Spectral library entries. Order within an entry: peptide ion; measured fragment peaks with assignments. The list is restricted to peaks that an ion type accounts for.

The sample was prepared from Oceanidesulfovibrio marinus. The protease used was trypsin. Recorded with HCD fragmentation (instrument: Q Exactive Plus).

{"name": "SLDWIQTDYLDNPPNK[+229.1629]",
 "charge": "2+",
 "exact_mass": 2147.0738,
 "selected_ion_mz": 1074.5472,
 "mz": [136.075,159.091,173.128,201.123,230.113,230.170,242.150,272.174,274.118,300.169,302.113,309.154,316.149,345.140,376.274,380.144,415.196,428.227,474.233,484.218,502.228,508.202,587.318,587.369,597.301,615.311,666.412,684.422,781.440,798.465,913.493,1026.576,1189.639,1304.669,1405.712,1516.749,1533.777],
 "intensity": [37,234,34,57,21,92,27,42,69,25,138,22,198,27,136,18,49,21,143,60,179,19,45,224,54,78,32,999,19,253,126,93,63,59,66,36,49],
 "ann": ["immonium Y","immonium W","a2","b2","int(QT)","whole tag","int(IQ)","int(WI-CO)","int(DW-CO)","int(WI)","int(DW)","int(NPP)","b3","int(QTD)","y1","int(TDY)","int(LDW)","int(WIQ)","a4","b4-H2O","b4","int(QTDY)","a5","y3","b5-H2O","b5","y4-H2O","y4","y5-NH3","y5","y6","y7","y8","y9","y10","y11-NH3","y11"]}
How sure: confident, 99%

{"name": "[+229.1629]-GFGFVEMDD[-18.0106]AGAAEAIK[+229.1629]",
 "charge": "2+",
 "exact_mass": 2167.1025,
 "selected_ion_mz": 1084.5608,
 "mz": [230.170,287.191,376.275,406.265,434.260,489.359,491.280,560.396,610.355,638.350,689.441,709.422,737.418,760.474,831.514,866.460,959.573,997.499,1056.598,1075.555,1112.531,1171.614,1302.661,1337.606,1408.638,1431.699,1479.670,1530.769,1608.726,1679.760,1734.845,1792.840],
 "intensity": [674,126,999,114,159,281,152,479,128,285,134,60,272,129,48,230,54,75,140,172,164,67,104,55,86,131,82,90,132,129,73,100],
 "ann": ["whole tag","b1","y1","a2","b2","y2","b3","y3","a4","b4","y4","a5","b5","y5","y6","b6","y8","b7","y9","parent-H2O 2+","b8","y10","y11","b11","b12","y12","b13","y13","b14","b15","y15","b16"]}
How sure: probable, 90%

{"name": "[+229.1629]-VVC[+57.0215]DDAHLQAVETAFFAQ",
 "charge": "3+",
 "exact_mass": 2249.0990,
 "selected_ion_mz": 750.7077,
 "mz": [102.055,110.071,120.081,147.076,201.087,218.113,230.170,513.747,570.288,634.317,669.836,719.370,783.891,818.387,825.410,834.417,860.928,869.936,889.427,1026.488,1139.576],
 "intensity": [56,93,999,736,143,429,214,172,70,306,472,310,243,48,378,136,290,99,57,56,47],
 "ann": ["immonium E","immonium H","immonium F","y1","y2-NH3","y2","whole tag","b7 2+","b8 2+","b9 2+","b10 2+","b11 2+","b12 2+","b5","b13-H2O 2+","b13 2+","b14-H2O 2+","b14 2+","b6","b7","b8"]}
How sure: confident, 99%

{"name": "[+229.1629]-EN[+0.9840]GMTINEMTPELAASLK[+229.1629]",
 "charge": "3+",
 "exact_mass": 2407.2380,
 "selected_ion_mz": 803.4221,
 "mz": [102.055,104.053,199.108,226.082,227.102,228.134,230.170,233.095,244.092,328.150,340.186,359.213,376.275,411.223,474.239,476.179,482.260,489.359,520.320,529.325,576.391,647.428,662.302,718.466,745.340,763.349,831.549,858.420,876.433,960.592,990.474,1057.645,1119.518,1158.692,1250.558,1323.609,1333.600,1351.606],
 "intensity": [71,169,237,205,794,61,165,90,270,79,500,63,999,200,428,53,59,514,62,236,817,796,148,579,90,264,210,42,363,63,158,646,371,71,193,46,131,356],
 "ann": ["immonium E","immonium M","int(TP)","int(NE-H2O)","int(PE)","int(IN)","whole tag","int(MT)","int(NE)","int(TPE)","int(PEL)","b1","y1","int(PELA)","b2","int(NEMT)","int(PELAA)","y2","y8-H2O 2+","y8 2+","y3","y4","b4","y5","b5-H2O","b5","y6","b6-H2O","b6","y7","b7","y8","b8","y9","b9","a10","b10-H2O","b10"]}
How sure: confident, 99%